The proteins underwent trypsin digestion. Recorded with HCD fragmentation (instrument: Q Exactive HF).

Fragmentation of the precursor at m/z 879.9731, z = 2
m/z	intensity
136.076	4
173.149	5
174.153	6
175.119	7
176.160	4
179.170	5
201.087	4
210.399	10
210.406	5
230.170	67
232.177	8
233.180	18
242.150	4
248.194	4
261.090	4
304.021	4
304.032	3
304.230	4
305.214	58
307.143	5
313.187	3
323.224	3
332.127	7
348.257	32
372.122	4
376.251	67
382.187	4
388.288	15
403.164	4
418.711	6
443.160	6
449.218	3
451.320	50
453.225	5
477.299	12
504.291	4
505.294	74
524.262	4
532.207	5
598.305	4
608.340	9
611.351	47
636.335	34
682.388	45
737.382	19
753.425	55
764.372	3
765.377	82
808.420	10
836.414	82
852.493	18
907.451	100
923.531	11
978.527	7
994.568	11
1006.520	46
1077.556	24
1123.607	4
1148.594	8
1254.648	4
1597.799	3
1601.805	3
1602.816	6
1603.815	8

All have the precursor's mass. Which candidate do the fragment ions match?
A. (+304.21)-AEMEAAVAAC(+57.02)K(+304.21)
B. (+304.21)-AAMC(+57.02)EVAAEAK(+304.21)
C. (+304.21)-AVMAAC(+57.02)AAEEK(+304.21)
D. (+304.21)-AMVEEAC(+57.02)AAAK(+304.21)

Option A. The b and y ion matches total 18 for A, 2 for B, 2 for C and 2 for D.

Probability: 0.99
Peak labels: 201.09 (internal EA) | 242.15 (internal AAV) | 261.09 (internal EM) | 305.21 (tag ion) | 313.19 (internal AAVA) | 332.13 (internal MEA) | 348.26 (a1) | 376.25 (b1) | 403.16 (internal MEAA) | 451.32 (y1) | 477.30 (a2) | 505.29 (b2) | 608.34 (a3) | 611.35 (y2) | 636.34 (b3) | 682.39 (y3) | 737.38 (a4) | 753.43 (y4) | 765.38 (b4) | 808.42 (a5) | 836.41 (b5) | 852.49 (y5) | 907.45 (b6) | 923.53 (y6) | 978.53 (a7) | 994.57 (y7) | 1006.52 (b7) | 1077.56 (b8) | 1123.61 (y8) | 1148.59 (b9) | 1254.65 (y9)